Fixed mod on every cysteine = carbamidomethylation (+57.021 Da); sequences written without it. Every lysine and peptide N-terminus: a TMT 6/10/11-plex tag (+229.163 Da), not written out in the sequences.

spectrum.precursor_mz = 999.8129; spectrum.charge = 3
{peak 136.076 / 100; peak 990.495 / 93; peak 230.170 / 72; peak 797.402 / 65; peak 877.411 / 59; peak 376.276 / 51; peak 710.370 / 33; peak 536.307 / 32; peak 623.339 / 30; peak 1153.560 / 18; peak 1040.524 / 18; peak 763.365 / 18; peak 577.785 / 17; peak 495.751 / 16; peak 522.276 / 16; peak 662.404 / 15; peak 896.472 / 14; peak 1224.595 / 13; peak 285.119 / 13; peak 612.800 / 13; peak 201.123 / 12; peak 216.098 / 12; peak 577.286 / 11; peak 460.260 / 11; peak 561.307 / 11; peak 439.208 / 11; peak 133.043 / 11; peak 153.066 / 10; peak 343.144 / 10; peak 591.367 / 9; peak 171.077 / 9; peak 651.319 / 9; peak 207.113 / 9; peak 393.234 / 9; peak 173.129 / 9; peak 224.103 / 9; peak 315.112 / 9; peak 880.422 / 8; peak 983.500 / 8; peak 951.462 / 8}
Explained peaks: Y immonium = 136.076 | b8 = 990.495 | intact tag = 230.170 | y5 = 797.402 | b7 = 877.411 | y1 = 376.276 | y4 = 710.370 | y2 = 536.307 | y3 = 623.339 | b9 = 1153.560 | y8 = 1040.524 | b5 = 763.365 | y6 = 896.472 | b10 = 1224.595 | int. TV = 201.123 | int. TN = 216.098 | b2 = 460.260 | b3 = 561.307 | C(cam) immonium = 133.043 | int. TV-CO = 173.129 | y7 = 983.500
Sequence: TETSDGGLYACTVTNSAGSVSSSCK
Conf.: secure
Formula: C116[13C]8H203N31[15N]2O48S2
Theoretical neutral mass: 2996.4109 Da
Cleavages seen: 15 of 24
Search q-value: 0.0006
Source protein: Titin (Ttn, A2ASS6)
Organism: Mus musculus

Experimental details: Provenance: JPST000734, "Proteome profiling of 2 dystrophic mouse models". Derived from Mus musculus. Sample conditions: strain: C57BL/6 background; material: tibialis anterior muscle; health: mixed: healthy and Duchenne muscular dystrophy models; time: 80 weeks of age; multiplexed genotypes: wild type, mdx, mdx52 (3 mice each); fraction: IEF fraction 32. The digesting enzyme was trypsin. Recorded with HCD fragmentation (instrument: Q Exactive).